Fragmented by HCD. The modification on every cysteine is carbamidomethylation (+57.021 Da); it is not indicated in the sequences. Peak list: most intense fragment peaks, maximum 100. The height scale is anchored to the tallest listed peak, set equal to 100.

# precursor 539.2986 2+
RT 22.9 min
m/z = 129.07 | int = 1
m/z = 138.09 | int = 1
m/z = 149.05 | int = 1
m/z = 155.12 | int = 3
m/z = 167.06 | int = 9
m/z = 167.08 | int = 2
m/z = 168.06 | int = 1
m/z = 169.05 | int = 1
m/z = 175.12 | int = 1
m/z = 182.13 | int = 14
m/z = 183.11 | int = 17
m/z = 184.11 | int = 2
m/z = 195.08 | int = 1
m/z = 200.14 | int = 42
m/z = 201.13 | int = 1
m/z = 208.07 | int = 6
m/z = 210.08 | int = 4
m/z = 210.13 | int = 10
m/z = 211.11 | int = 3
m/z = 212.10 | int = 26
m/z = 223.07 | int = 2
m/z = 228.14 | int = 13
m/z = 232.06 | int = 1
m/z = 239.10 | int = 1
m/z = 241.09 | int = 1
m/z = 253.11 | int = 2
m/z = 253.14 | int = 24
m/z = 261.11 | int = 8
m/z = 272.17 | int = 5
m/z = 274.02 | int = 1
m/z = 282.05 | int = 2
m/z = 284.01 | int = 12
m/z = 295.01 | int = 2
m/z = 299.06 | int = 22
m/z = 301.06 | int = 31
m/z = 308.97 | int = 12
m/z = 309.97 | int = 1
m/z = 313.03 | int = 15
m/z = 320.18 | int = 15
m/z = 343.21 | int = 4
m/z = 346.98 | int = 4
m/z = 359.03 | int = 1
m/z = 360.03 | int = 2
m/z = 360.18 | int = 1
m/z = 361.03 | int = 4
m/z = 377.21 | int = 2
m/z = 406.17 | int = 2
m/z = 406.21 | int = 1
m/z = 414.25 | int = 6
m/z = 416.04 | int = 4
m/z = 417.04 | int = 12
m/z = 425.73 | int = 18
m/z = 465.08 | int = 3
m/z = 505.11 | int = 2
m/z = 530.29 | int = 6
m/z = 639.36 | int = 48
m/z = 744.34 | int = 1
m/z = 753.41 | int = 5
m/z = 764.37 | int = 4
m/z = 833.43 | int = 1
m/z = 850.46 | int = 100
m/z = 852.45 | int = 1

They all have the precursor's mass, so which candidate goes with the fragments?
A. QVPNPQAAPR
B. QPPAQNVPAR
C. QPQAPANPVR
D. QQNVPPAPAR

Option A, QVPNPQAAPR.

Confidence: 99%
Peak assignments:
175.12 → y(1)+
184.11 → int(PN-CO)
200.14 → a(2)+
210.13 → b(2)-H2O+
211.11 → b(2)-NH3+
212.10 → int(PN)
228.14 → b(2)+
272.17 → y(2)+
320.18 → y(6)++
343.21 → y(3)+
377.21 → y(7)++
414.25 → y(4)+
425.73 → y(8)++
530.29 → p-H2O++
639.36 → y(6)+
753.41 → y(7)+
833.43 → y(8)-NH3+
850.46 → y(8)+